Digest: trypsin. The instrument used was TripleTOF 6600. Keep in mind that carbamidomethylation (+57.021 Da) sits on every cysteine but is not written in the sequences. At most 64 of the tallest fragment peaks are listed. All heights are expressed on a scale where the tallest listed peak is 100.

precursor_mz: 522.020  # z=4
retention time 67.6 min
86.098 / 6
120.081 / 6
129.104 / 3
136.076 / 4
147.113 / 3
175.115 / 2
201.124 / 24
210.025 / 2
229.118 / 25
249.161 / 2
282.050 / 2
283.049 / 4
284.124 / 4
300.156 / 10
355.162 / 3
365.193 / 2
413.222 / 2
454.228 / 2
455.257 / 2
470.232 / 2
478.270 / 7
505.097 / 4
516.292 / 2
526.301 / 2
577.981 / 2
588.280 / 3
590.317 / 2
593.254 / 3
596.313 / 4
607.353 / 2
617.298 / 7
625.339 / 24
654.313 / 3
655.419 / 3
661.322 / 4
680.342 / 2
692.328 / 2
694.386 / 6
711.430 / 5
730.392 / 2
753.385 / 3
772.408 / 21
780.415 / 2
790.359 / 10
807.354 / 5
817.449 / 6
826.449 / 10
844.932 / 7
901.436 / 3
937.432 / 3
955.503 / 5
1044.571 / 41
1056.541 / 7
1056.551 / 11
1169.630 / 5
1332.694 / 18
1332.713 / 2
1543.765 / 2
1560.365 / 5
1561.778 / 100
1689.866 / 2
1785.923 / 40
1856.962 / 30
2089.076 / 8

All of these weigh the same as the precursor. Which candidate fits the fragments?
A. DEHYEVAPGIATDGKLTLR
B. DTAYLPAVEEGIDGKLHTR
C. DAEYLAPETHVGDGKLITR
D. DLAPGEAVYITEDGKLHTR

Answer: D (DLAPGEAVYITEDGKLHTR). b and y ion matches: 0 for A, 5 for B, 0 for C and 16 for D.

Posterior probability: 99%
Matched peaks: 86.10 immonium L/I | 136.08 immonium Y | 201.12 a2 | 229.12 b2 | 284.12 int. PGE | 300.16 b3 | 355.16 int. APGE | 413.22 y3 | 454.23 b5 | 526.30 y4 | 617.30 int. PGEAVY | 654.31 b7 | 694.39 y6-NH3 | 711.43 y6 | 753.39 b8 | 826.45 y7 | 844.93 y15 2+ | 955.50 y8 | 1056.54 y9 | 1169.63 y10 | 1332.69 y11 | 1785.92 y16 | 1856.96 y17